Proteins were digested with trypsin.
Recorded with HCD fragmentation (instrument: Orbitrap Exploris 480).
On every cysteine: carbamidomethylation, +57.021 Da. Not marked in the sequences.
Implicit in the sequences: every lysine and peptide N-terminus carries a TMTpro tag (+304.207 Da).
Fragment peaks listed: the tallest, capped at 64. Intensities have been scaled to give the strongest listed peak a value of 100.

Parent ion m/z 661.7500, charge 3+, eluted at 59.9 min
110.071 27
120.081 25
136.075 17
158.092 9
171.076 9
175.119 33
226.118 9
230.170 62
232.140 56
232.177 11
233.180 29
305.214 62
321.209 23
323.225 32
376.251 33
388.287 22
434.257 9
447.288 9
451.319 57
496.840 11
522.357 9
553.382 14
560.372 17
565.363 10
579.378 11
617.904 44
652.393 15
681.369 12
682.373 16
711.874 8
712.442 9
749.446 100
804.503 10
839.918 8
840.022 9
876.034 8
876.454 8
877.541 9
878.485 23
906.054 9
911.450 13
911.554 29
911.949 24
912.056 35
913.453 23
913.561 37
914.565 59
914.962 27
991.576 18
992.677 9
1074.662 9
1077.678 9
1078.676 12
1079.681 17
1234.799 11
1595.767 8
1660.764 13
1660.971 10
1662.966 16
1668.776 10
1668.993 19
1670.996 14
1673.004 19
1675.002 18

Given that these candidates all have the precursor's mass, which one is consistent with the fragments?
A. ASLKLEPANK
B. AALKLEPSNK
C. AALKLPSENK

It is B, AALKLEPSNK. b and y ions that find a matching peak: 4 for A, 16 for B and 12 for C.

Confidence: high, 99%
Assigned peaks:
305.214: intact tag
376.251: b1
447.288: b2
451.319: y1
496.840: b4^2+
553.382: b5^2+
560.372: b3
565.363: y2
617.904: b6^2+
652.393: y3
712.442: y7^2+
749.446: y4
804.503: y9^2+
878.485: y5
991.576: y6
992.677: b4
1234.799: b6